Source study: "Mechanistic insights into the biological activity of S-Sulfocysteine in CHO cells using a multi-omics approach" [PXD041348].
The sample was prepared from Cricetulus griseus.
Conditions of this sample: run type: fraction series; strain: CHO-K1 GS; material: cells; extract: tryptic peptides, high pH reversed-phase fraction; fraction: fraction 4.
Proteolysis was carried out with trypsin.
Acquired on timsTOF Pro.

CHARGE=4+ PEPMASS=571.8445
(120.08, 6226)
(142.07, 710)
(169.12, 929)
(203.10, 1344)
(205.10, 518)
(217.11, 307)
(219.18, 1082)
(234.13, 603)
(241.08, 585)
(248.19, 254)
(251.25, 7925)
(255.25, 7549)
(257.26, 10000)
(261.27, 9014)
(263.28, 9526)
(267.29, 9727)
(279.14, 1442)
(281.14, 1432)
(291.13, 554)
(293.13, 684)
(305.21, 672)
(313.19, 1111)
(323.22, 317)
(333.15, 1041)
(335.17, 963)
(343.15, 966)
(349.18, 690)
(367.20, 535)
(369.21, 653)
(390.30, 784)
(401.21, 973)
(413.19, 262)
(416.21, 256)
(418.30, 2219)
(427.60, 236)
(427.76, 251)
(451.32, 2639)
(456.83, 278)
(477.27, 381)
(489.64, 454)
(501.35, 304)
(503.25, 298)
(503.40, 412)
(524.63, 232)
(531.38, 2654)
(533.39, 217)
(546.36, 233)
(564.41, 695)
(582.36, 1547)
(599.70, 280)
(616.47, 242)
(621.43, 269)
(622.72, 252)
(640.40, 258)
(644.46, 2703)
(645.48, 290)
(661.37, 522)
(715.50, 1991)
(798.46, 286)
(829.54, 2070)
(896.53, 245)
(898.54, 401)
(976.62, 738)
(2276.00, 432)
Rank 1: [TMTpro]-ILLANFLAQTEALMK[TMTpro]
Estimated confidence: high
Mods: a TMTpro tag on the N-terminus and a TMTpro tag on K15; Calculated monoisotopic mass: 2283.3522 Da; Precursor error: -1.4 ppm; Explained intensity: 25%; Backbone bonds with an ion: 8 of 14; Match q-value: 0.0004; Precursor neutral mass: 2283.349 Da
Ions assigned:
| m/z | ion |
|---|---|
| 120.08 | imm F |
| 305.21 | intact tag |
| 333.15 | internal-ANF |
| 390.30 | a1+ |
| 418.30 | b1+ |
| 451.32 | y1+ |
| 531.38 | b2+ |
| 582.36 | y2+ |
| 616.47 | a3+ |
| 644.46 | b3+ |
| 715.50 | b4+ |
| 829.54 | b5+ |
| 976.62 | b6+ |